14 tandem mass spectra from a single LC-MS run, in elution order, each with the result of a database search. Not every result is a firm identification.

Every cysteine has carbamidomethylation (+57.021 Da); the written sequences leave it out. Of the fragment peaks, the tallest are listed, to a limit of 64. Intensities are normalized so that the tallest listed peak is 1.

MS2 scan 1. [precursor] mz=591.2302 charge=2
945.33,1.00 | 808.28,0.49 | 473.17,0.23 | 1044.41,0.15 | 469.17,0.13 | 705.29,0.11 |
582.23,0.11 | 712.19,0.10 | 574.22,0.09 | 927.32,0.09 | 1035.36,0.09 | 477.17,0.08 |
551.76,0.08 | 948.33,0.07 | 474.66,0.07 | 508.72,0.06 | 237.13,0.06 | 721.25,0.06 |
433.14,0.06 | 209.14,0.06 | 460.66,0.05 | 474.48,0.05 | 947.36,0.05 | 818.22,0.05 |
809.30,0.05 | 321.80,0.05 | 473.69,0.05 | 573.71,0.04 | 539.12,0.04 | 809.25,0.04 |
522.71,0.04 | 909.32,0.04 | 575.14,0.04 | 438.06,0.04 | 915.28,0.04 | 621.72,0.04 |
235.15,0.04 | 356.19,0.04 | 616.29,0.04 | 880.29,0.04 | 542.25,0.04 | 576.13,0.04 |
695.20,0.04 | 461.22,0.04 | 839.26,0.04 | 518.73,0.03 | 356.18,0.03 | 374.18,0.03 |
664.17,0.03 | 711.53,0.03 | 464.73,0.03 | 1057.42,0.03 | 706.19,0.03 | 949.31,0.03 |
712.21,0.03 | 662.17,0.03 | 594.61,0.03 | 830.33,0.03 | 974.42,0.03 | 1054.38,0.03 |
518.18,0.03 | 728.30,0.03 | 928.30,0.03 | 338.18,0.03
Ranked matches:
  HVHSEDY(ph)SK: very strong
Elemental formula: C47H69N14O20P
Precursor mass error: -7.8 ppm
Order taken from the database: E5-D6
Fragment assignments: 945.33 y7, 808.28 y6, 473.17 y7^2, 1044.41 y8, 469.17 int. HSED, 705.29 b6, 582.23 p-H2O^2, 927.32 y7-H2O, 1035.36 b8, 477.17 y3, 948.33 b7, 474.66 b7^2, 237.13 b2, 721.25 y5, 209.14 a2, 522.71 y8^2, 575.14 int. SEDY(ph), 542.25 p-H3PO4^2, 461.22 b4, 356.18 b3-H2O, 518.18 b8^2, 928.30 y7-NH3

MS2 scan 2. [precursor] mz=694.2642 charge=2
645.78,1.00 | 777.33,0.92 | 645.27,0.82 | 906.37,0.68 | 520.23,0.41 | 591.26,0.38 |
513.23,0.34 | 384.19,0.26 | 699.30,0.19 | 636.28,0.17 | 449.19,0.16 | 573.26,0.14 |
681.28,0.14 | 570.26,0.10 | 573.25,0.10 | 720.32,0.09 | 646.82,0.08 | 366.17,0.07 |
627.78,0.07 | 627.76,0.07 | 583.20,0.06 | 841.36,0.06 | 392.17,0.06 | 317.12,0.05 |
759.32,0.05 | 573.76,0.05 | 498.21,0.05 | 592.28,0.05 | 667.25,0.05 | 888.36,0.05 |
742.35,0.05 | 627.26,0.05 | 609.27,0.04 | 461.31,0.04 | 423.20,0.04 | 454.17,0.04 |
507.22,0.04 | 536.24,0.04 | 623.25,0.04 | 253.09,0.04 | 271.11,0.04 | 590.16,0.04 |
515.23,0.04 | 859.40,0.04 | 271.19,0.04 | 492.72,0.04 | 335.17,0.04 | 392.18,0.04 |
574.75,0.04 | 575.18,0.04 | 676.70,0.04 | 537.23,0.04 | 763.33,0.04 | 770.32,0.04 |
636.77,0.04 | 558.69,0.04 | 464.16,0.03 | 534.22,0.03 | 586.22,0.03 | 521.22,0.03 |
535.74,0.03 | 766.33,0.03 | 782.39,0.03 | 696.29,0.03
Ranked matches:
  GSGS(ph)LEGEAAGCGR: strong
  GS(ph)GSLEGEAAGCGR: very weak
Elemental formula: C49H83N18O25PS
Precursor mass error: -7.0 ppm
Order taken from the database: G1-L5, C12-R14
Fragment assignments (top candidate): 645.78 p-H3PO4^2 13C, 777.33 y8, 645.27 p-H3PO4^2, 906.37 y9, 520.23 y5, 591.26 y6, 513.23 b6-H3PO4, 384.19 b5-H3PO4, 699.30 b8-H3PO4, 449.19 y4, 570.26 b7-H3PO4, 573.25 y12-H3PO4^2, 720.32 y7, 841.36 b10-H3PO4, 392.17 y3, 759.32 y8-H2O, 888.36 y9-H2O, 271.11 b4-H3PO4, 770.32 b9-H3PO4, 464.16 b5-H2O

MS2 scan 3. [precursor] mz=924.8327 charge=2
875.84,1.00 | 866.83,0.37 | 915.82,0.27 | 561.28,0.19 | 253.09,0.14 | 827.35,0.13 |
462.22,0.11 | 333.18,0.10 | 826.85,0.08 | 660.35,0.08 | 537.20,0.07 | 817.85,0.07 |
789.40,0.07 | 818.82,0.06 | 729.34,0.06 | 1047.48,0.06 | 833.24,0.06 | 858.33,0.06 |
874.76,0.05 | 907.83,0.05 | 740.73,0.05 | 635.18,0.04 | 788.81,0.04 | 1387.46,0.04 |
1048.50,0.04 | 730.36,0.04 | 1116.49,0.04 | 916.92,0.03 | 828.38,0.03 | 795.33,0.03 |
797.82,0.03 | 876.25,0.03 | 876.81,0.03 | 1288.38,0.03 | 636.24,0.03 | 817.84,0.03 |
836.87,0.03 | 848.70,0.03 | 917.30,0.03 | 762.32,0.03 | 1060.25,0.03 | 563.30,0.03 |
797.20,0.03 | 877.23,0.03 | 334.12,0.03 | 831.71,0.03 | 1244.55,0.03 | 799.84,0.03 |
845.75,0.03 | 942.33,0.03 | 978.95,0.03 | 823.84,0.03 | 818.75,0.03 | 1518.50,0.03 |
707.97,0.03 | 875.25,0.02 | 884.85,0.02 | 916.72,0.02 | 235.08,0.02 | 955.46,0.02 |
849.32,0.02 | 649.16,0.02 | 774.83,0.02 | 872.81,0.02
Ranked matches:
  DHS(ph)SQS(ph)EEEVVEGEK: moderate
  DHSS(ph)QS(ph)EEEVVEGEK: very weak
Fragment assignments (top candidate): 875.84 p-H3PO4^2, 915.82 p-H2O^2, 561.28 y5, 253.09 b2, 462.22 y4, 333.18 y3, 660.35 y6, 537.20 b5-H3PO4, 789.40 y7, 1047.48 y9, 833.24 b7-H3PO4, 635.18 b5, 1116.49 y10-H3PO4, 1288.38 b10, 1060.25 b8, 1244.55 y11-H3PO4, 235.08 b2-H2O

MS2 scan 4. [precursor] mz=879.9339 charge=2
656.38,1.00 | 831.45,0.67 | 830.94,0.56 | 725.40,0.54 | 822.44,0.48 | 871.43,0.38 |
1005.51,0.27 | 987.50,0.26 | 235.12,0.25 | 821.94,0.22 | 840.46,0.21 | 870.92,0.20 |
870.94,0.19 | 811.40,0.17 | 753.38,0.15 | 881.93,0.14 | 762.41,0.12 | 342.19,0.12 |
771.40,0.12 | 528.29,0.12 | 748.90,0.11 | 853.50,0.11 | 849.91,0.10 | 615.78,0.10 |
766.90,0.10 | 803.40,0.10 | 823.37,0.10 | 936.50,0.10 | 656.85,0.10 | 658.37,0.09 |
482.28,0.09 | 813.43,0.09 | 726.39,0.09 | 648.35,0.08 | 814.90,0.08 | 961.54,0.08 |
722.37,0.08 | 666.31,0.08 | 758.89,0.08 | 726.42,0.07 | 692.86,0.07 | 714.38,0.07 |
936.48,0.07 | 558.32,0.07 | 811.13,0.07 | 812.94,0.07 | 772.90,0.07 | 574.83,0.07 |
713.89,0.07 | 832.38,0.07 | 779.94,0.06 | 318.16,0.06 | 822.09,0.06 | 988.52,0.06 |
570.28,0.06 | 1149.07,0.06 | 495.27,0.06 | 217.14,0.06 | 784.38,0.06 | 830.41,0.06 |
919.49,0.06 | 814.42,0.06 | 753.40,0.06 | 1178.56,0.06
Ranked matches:
  HPTGNSITKS(ph)PPLMAK: strong
Elemental formula: C73H124N21O25PS
Precursor mass error: -0.2 ppm
Order taken from the database: T3-K9, P11-K16
Fragment assignments: 656.38 y6, 831.45 p-H3PO4^2 13C, 830.94 p-H3PO4^2, 725.40 y7-H3PO4, 871.43 p-NH3^2, 1005.51 b10-H3PO4, 235.12 b2, 870.94 p-H2O^2, 811.40 y15^2, 762.41 y15-H3PO4^2, 853.50 y8-H3PO4, 823.37 y7, 656.85 b13-H3PO4^2, 722.37 b14-H3PO4^2, 936.48 b9, 713.89 y14-H3PO4^2, 318.16 b3-H2O

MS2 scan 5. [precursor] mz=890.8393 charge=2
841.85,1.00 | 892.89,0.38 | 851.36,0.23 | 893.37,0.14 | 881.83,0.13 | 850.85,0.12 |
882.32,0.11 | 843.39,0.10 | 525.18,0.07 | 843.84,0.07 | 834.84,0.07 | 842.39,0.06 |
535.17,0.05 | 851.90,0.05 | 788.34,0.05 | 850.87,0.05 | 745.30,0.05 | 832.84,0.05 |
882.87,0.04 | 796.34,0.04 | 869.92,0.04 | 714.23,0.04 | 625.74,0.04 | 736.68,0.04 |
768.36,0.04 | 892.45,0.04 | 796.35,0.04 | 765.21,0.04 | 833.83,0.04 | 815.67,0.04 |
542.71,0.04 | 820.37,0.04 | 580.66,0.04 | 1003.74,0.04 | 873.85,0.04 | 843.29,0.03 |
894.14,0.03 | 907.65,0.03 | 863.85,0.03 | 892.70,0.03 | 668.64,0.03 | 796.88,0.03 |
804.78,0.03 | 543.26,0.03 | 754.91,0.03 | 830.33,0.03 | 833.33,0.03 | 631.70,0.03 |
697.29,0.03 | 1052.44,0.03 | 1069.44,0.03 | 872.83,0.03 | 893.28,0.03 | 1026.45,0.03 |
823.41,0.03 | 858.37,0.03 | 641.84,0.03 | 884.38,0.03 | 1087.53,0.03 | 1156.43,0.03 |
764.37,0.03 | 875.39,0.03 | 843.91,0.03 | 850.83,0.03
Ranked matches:
  RGSGSACS(ph)LLCCCGR: very weak
  RGSGS(ph)ACSLLCCCGR: very weak
  RGS(ph)GSACSLLCCCGR: very weak
Fragment assignments (top candidate): 841.85 p-H3PO4^2, 881.83 p-H2O^2, 882.32 p-NH3^2, 535.17 y4-NH3, 745.30 b8-H3PO4, 843.29 b8, 1052.44 b10-NH3, 1069.44 b10

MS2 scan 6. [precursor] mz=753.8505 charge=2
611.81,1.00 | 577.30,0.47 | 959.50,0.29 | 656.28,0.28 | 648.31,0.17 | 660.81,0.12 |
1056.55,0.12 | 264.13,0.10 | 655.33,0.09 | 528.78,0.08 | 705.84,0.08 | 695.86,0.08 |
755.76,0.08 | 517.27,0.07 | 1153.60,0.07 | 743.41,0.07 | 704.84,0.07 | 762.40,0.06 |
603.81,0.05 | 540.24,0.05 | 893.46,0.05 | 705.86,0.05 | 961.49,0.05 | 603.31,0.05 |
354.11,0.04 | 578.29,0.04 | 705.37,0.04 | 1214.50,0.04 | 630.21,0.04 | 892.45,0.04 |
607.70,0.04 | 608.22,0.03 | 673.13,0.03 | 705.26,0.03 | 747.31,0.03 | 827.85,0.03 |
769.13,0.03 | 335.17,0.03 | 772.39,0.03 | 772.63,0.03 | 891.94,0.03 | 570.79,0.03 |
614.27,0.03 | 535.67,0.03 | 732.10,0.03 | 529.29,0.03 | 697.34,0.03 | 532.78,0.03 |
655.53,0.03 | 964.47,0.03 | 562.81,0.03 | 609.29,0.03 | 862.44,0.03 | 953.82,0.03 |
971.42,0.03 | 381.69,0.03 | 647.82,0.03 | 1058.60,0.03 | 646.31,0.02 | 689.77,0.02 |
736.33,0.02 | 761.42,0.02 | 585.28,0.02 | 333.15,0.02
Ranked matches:
  VSS(ph)PPPTIMQQNK: very strong
Elemental formula: C61H104N17O23PS
Precursor mass error: -5.6 ppm
Order taken from the database: V1-S2, T7-I8, Q10-K13
Fragment assignments: 611.81 y11-H3PO4^2, 577.30 y10^2, 959.50 y8, 648.31 y5, 660.81 y11^2, 1056.55 y9, 655.33 y12-H3PO4^2, 528.78 y9^2, 517.27 y4, 1153.60 y10, 354.11 b3, 892.45 b9-H3PO4, 862.44 y7, 761.42 b8-H3PO4

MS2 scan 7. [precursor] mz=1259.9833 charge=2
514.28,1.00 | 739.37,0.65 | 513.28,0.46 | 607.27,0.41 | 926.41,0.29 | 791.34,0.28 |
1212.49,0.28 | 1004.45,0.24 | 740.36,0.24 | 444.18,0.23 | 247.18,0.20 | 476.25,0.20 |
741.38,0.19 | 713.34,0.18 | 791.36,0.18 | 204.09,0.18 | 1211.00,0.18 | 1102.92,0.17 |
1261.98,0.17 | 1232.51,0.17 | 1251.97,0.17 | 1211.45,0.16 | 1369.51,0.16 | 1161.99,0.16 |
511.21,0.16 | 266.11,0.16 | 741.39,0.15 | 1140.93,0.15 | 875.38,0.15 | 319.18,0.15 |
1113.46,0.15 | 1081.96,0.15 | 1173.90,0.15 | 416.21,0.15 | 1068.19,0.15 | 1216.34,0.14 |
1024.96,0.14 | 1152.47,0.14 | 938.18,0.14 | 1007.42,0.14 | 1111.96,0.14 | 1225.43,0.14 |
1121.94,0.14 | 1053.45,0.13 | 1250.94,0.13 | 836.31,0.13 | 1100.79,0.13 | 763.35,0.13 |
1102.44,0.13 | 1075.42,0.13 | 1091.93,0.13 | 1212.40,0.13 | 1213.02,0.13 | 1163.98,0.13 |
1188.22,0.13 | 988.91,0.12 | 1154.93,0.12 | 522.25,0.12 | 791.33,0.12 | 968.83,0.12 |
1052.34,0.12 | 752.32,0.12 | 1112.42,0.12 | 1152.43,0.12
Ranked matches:
  EEGPPPPSPDGAS(ph)S(ph)DAEPEPPSGR: weak
  EEGPPPPS(ph)PDGASS(ph)DAEPEPPSGR: very weak
  EEGPPPPS(ph)PDGAS(ph)SDAEPEPPSGR: very weak
Fragment assignments (top candidate): 739.37 y7, 513.28 y5, 607.27 b6, 476.25 int. PPPPS, 791.36 b8, 1211.00 p-H3PO4^2, 319.18 y3, 1081.96 y22-H3PO4^2, 1121.94 y22-H2O^2, 1053.45 y21-H3PO4^2, 1102.44 y21^2

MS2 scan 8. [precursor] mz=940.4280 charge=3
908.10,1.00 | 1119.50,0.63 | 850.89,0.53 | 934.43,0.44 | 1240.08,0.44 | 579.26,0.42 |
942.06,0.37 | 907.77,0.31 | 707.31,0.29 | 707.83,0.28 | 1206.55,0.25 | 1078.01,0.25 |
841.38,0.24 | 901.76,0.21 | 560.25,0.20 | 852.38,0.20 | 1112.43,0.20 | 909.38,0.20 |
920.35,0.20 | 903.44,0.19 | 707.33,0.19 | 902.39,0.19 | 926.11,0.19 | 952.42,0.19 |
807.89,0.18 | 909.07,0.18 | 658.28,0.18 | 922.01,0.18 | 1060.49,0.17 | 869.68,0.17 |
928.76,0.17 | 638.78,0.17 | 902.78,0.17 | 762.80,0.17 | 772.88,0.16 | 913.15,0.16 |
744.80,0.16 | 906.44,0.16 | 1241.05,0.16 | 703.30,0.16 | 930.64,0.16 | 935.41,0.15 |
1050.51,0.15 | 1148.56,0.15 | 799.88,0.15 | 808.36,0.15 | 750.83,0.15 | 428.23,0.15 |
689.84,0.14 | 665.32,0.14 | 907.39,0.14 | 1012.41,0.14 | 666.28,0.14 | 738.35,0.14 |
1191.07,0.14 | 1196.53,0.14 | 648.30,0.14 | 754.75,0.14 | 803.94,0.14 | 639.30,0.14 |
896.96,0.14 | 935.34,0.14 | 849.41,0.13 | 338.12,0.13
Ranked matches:
  LWQGHHATESEHSLSPADLGSPAS(ph)PK: moderate
  LWQGHHATESEHSLSPADLGS(ph)PASPK: very weak
Fragment assignments (top candidate): 1119.50 y11, 850.89 b15^2, 934.43 p-H2O^3, 579.26 y5, 907.77 p-H3PO4^3, 707.83 b12^2 13C, 1206.55 y12, 560.25 y11^2, 707.33 b12^2, 1060.49 b9, 638.78 b11^2, 1050.51 y21-H3PO4^2, 750.83 b13^2, 428.23 b3, 666.28 y6, 1196.53 y23^2

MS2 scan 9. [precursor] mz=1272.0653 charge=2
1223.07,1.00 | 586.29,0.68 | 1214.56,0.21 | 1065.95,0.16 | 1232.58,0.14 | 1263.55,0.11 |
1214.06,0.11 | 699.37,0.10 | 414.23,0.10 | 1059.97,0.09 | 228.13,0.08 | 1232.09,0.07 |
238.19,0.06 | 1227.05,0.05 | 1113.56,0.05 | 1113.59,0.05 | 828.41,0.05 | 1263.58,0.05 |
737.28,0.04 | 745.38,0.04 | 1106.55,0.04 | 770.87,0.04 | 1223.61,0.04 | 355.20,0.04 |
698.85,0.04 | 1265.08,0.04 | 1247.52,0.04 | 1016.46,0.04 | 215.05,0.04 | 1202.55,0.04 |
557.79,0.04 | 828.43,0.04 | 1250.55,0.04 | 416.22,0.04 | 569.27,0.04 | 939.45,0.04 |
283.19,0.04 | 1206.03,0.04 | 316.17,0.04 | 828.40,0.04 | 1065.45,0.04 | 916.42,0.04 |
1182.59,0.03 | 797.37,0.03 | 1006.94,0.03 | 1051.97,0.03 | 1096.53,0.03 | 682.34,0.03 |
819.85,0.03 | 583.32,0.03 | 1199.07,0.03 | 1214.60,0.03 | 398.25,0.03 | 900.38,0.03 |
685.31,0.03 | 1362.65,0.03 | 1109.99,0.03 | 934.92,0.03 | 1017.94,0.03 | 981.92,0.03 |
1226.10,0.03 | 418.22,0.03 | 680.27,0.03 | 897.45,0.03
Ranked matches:
  NLVSPAYCTQES(ph)REEIPGGEAR: moderate
  NLVSPAYCT(ph)QESREEIPGGEAR: very weak
Fragment assignments (top candidate): 1223.07 p-H3PO4^2, 586.29 y6, 1263.55 p-NH3^2, 699.37 y7, 414.23 b4, 1059.97 y19-H3PO4^2, 228.13 b2, 1113.56 y10, 828.41 y8, 1263.58 b11, 745.38 b7, 770.87 y14-H3PO4^2, 1016.46 y18-H3PO4^2, 569.27 y6-NH3, 939.45 y9-H2O, 1206.03 y21-H2O^2, 1065.45 y18^2, 1182.59 y11-H3PO4, 1096.53 y10-NH3, 682.34 y7-NH3, 819.85 y14^2

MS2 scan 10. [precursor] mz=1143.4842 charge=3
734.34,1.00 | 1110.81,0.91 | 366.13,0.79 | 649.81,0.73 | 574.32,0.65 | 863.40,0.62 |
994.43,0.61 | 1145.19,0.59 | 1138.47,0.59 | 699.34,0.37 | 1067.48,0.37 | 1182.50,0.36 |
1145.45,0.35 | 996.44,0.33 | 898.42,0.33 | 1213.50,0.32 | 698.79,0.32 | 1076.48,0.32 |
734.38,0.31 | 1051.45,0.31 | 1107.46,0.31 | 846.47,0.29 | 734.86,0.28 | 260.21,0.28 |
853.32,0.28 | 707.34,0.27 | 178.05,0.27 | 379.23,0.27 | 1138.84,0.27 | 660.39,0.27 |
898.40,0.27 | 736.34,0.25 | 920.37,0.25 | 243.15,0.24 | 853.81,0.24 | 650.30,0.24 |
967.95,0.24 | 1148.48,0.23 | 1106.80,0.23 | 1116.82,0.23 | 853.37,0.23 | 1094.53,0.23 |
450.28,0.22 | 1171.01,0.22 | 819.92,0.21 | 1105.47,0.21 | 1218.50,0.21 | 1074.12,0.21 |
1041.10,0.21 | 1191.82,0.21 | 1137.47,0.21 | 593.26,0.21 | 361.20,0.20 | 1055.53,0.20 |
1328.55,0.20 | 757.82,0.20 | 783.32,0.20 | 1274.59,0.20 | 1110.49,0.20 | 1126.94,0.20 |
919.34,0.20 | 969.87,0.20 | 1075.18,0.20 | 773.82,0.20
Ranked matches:
  LPPAAPIADSENNNSTMAS(ph)ASEGEMECGQELK: weak
  LPPAAPIADSENNNSTMASAS(ph)EGEMECGQELK: very weak
Fragment assignments (top candidate): 734.34 y6, 1110.81 p-H3PO4^3, 574.32 y5, 863.40 y7, 994.43 y8, 698.79 y12^2, 846.47 b9, 853.32 y15^2, 379.23 b4, 920.37 y17-H3PO4^2, 450.28 b5, 1105.47 y9-H2O, 1137.47 p-H2O^3, 1126.94 y20^2

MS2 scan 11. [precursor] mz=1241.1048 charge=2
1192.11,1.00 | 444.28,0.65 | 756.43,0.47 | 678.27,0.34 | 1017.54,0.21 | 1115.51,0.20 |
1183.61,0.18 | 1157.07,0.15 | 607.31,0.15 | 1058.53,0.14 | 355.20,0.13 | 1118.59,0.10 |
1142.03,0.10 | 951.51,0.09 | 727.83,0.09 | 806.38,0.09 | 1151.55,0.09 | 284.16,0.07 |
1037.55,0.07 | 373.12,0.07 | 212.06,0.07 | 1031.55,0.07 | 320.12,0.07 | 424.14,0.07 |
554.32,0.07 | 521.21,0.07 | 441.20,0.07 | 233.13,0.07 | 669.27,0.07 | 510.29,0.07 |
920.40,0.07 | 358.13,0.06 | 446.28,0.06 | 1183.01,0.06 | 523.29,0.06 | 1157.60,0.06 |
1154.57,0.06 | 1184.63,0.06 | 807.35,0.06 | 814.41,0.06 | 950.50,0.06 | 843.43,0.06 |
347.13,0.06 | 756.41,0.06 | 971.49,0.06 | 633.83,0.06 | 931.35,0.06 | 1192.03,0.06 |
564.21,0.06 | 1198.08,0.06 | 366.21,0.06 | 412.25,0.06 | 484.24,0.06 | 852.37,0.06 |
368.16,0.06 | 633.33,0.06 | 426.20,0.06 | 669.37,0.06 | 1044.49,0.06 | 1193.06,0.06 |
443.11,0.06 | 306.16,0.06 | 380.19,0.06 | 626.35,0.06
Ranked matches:
  VVS(ph)SEGGRPSVDLSFQPSQPLSK: moderate
  VVSS(ph)EGGRPSVDLSFQPSQPLSK: very weak
Fragment assignments (top candidate): 1192.11 p-H3PO4^2, 444.28 y4, 756.43 y7, 1058.53 y20^2, 355.20 b4-H3PO4, 1118.59 y10, 1142.03 y21^2, 284.16 int. PSV, 1037.55 b11-H3PO4, 1031.55 y9, 523.29 int. PSQPL, 814.41 b16-H3PO4^2, 950.50 y18^2, 633.83 b13-H3PO4^2 13C, 564.21 b5-H2O, 484.24 b5-H3PO4, 852.37 b8, 633.33 b13-H3PO4^2

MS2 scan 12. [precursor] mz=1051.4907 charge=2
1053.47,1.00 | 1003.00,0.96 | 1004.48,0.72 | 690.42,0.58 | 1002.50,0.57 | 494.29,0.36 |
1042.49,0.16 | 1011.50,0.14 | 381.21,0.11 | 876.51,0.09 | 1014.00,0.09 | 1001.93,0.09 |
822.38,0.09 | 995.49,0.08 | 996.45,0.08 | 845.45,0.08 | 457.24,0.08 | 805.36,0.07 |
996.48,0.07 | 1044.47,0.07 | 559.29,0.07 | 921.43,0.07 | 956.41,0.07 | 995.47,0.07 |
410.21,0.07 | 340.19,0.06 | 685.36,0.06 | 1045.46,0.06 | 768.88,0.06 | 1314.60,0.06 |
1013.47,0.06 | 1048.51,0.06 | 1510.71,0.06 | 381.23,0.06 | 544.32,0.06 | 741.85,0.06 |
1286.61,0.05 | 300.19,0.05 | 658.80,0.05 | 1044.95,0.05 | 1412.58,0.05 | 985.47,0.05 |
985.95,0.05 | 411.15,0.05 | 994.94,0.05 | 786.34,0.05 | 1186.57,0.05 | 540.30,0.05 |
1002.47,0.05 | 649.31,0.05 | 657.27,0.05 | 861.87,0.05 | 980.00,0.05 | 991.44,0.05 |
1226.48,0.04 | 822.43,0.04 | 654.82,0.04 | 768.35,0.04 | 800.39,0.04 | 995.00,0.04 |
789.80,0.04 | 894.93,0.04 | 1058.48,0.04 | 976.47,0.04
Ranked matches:
  AQDTIS(ph)RGSDDSVPVISFK: very weak
  AQDTISRGS(ph)DDSVPVISFK: very weak
  AQDT(ph)ISRGSDDSVPVISFK: very weak
Fragment assignments (top candidate): 1003.00 p-H3PO4^2 13C, 690.42 y6, 1002.50 p-H3PO4^2, 494.29 y4, 1042.49 p-H2O^2, 381.21 y3, 876.51 y8, 845.45 y16-H3PO4^2, 1314.60 b13-H3PO4, 1013.47 b10-H3PO4, 1510.71 b15-H3PO4, 300.19 int. VIS, 1412.58 b13, 1226.48 b11

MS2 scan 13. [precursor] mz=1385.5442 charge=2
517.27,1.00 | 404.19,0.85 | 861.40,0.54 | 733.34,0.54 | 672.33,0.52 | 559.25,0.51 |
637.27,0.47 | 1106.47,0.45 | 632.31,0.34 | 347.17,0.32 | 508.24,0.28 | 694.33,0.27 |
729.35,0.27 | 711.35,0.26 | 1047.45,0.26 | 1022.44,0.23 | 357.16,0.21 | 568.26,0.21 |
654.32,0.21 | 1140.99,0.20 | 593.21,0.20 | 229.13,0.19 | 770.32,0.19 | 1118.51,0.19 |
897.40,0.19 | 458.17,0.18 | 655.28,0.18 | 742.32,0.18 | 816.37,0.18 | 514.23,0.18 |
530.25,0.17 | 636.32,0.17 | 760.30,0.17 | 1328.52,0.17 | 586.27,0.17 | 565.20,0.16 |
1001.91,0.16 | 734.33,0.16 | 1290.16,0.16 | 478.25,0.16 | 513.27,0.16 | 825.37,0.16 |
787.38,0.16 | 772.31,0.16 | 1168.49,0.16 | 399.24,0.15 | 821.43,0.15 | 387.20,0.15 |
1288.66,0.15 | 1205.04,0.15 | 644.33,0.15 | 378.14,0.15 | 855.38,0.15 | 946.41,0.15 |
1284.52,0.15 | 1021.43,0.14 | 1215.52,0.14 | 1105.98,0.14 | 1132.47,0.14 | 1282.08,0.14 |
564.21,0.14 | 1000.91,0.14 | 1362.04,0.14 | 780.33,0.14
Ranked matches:
  SSAFS(ph)PLGGCTPAECFCQTDIGGDR: weak
  S(ph)SAFSPLGGCTPAECFCQTDIGGDR: weak
  SS(ph)AFSPLGGCTPAECFCQTDIGGDR: very weak
Fragment assignments (top candidate): 517.27 y5, 404.19 y4, 861.40 y8, 733.34 y7, 672.33 b7-H3PO4, 559.25 b6-H3PO4, 632.31 y6, 347.17 y3, 729.35 b8-H3PO4, 1047.45 b11-H3PO4, 770.32 b7, 458.17 int. PAEC, 1328.52 y11, 586.27 int. PLGGCT, 1168.49 y10, 378.14 int. S(ph)PL, 946.41 b10-H3PO4, 1021.43 y9, 1105.98 y20^2, 1000.91 y18^2

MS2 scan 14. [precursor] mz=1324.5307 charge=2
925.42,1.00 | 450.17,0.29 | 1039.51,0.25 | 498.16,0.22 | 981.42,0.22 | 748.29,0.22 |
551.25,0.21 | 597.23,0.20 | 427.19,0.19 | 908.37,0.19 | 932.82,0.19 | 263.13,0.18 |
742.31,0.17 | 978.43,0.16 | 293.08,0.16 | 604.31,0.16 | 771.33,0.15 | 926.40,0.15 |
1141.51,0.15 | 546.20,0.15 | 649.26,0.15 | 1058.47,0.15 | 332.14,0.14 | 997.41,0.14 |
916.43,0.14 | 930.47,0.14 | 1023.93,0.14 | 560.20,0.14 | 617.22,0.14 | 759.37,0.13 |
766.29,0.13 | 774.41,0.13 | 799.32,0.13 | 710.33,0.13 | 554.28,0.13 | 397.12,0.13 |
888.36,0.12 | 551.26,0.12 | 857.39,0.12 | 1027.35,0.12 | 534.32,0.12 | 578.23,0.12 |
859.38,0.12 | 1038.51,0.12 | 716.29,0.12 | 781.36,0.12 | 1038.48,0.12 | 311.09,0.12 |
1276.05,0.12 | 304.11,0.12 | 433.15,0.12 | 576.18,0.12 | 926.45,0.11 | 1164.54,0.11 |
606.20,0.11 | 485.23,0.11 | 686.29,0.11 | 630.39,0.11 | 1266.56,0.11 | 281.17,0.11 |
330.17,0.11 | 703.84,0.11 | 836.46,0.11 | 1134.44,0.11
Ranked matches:
  LMDETTSES(ph)DYEEIGSALFDCR: very weak
  LMDETTS(ph)ESDYEEIGSALFDCR: very weak
  LMDETTSESDY(ph)EEIGSALFDCR: very weak
Fragment assignments (top candidate): 925.42 y8, 597.23 y4, 710.33 y5, 1038.51 y9, 781.36 y6, 433.15 y3-NH3

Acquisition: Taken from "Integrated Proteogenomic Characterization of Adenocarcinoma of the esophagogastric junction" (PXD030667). In terms of species, the sample is from Homo sapiens. Digested with trypsin. For these measurements the instrument was autoflex.